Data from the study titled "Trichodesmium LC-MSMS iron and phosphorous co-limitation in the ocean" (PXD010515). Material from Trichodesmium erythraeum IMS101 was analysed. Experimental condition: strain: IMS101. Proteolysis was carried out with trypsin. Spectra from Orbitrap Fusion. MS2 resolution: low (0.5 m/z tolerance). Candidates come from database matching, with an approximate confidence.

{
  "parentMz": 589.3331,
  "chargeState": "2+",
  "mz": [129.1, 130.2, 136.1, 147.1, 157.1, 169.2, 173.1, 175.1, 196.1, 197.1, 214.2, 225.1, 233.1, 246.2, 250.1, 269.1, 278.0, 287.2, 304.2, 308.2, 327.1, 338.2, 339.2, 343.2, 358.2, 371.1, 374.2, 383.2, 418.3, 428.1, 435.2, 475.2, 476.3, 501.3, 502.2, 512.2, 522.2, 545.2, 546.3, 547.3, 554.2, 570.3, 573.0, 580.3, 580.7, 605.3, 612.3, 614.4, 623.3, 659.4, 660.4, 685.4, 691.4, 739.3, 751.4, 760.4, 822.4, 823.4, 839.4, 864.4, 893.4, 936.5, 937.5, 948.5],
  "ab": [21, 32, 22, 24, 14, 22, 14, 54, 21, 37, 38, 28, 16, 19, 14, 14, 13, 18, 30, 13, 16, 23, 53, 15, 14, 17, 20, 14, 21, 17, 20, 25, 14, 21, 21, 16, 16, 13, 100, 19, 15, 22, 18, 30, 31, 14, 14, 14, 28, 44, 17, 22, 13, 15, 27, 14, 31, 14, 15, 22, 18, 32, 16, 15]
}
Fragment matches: 147.1 [y_1 +K], 374.2 [y_4 +GGL], 475.2 [y_5 +T], 546.3 [y_6 +A], 659.4 [y_7 +I], 822.4 [y_8 +Y], 936.5 [y_9 +N], 129.1 [y_1-H2O], 225.1 [b_2-NH3], 338.2 [b_3-H2O], 339.2 [b_3-NH3], 501.3 [b_4-H2O], 614.4 [b_5-H2O], 685.4 [b_6-H2O], 214.2 [a_2], 580.3 [precursor-H2O^2+], 136.1 [imm Y], 547.3 [y_6 iso1], 660.4 [y_7 iso1], 823.4 [y_8 iso1], 937.5 [y_9 iso1]
Best candidate: QLNYIATGGLK
Estimated confidence: 0.99
Mods: none
Chemical formula: C53H88N14O16
Error: +1.2 ppm
Intensity explained: 43%
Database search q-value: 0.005
Taxon: Trichodesmium erythraeum
Order taken from the database: Q1-L2, G8-L10